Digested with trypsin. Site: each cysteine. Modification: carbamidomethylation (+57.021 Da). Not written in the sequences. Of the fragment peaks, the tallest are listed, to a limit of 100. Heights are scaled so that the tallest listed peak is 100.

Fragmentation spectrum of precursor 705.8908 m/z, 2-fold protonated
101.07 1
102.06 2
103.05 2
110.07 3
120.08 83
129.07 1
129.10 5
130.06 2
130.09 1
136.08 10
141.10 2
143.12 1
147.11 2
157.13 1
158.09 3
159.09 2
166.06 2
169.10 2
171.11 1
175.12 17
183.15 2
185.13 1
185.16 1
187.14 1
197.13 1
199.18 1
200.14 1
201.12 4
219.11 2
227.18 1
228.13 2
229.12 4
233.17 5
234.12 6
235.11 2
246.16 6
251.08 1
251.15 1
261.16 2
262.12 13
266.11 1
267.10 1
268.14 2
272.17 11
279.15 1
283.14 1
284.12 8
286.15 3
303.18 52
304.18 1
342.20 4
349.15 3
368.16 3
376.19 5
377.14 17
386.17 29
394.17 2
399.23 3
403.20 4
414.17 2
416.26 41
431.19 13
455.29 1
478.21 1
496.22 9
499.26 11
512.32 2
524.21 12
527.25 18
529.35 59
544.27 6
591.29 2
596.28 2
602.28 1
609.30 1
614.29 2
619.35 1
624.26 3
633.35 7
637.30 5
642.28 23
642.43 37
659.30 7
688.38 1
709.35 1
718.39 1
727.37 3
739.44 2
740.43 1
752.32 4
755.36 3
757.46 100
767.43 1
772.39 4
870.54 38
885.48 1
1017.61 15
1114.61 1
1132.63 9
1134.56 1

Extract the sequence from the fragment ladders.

Since the precursor at m/z 705.8908 has charge 2+, its neutral mass is 1409.767 Da.

Reading from the C-terminal end, the y series starts at water plus a proton (19.018):
y1 175.12: +156.10 = R
y2 246.16: +71.04 = A
y3 303.18: +57.02 = G
y4 416.26: +113.08 = L/I
y5 529.35: +113.09 = L/I
y6 642.43: +113.08 = L/I
y7 757.46: +115.03 = D
y8 870.54: +113.08 = L/I
y9 1017.61: +147.07 = F
y10 1132.63: +115.02 = D
Last y ion to whole peptide (MH+): 278.14 = an unassigned stretch

Starting from a proton (1.007), the b series reads from the N-terminus:
b1 166.06: +165.05 = H with the terminal +27.99
b2 279.15: +113.09 = L/I
b3 394.17: +115.02 = D

The match is [Formyl]-HLDFLDILLGAR (calculated mass 1409.767 Da). The ladders do not distinguish L from I.

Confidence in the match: 90%
What each peak is: 175.12 is y(1); 246.16 is y(2); 303.18 is y(3); 416.26 is y(4); 529.35 is y(5); 642.43 is y(6); 757.46 is y(7); 870.54 is y(8); 1017.61 is y(9); 1132.63 is y(10); 166.06 is b(1); 279.15 is b(2); 394.17 is b(3); 158.09 is y(1)-NH3; 286.15 is y(3)-NH3; 399.23 is y(4)-NH3; 512.32 is y(5)-NH3; 739.44 is y(7)-H2O; 740.43 is y(7)-NH3; 1114.61 is y(10)-H2O; 251.15 is a(2); 101.07 is internal GA-CO; 129.07 is internal GA; 143.12 is internal LG-CO; 171.11 is internal LG; 199.18 is internal IL-CO; 201.12 is internal LD-CO; 227.18 is internal IL; 229.12 is internal LD; 233.17 is internal FL-CO; 261.16 is internal FL; 342.20 is internal LDI; 376.19 is internal LDF; 455.29 is internal LDIL; 110.07 is immonium H; 120.08 is immonium F